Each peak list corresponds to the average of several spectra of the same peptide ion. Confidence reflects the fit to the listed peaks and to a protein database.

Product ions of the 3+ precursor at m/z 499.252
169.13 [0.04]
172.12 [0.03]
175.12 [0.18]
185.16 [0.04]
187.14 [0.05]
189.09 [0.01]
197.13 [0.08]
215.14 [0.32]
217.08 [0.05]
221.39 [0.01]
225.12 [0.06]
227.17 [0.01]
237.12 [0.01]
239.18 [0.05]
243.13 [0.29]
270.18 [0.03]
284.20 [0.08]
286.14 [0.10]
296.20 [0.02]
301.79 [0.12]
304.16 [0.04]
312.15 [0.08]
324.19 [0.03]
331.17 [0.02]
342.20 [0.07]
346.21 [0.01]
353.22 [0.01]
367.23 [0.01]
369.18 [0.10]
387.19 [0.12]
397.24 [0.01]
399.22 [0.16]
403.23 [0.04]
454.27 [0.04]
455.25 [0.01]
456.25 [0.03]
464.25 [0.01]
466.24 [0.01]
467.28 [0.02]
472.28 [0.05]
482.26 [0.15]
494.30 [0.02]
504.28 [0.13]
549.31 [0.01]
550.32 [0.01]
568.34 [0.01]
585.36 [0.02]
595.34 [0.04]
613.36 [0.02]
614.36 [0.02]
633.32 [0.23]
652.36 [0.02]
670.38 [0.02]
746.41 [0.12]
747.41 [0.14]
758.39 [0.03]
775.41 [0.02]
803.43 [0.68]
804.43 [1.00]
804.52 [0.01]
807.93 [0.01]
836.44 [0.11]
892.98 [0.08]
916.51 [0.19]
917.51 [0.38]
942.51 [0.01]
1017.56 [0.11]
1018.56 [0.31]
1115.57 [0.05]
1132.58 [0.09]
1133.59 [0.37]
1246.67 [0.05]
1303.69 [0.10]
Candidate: LGLDT(+79.97)LGIETVER (99%)
Formula: C61H107N16O25P; Bond coverage: 10 of 12; Protein match: Arginine--tRNA ligase (argS, P11875); Stretches of unproven order: L1-L3
Ions assigned:
- y1, 175.12
- b3, 284.20
- int. GLD, 286.14
- y2, 304.16
- b4, 399.22
- y3, 403.23
- b5-H3PO4, 482.26
- y4, 504.28
- b6-H3PO4, 595.34
- y5, 633.32
- b7-H3PO4, 652.36
- y6, 746.41
- y7, 803.43
- y8, 916.51

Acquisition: The biological source of the sample is Escherichia coli. Acquired with HCD fragmentation.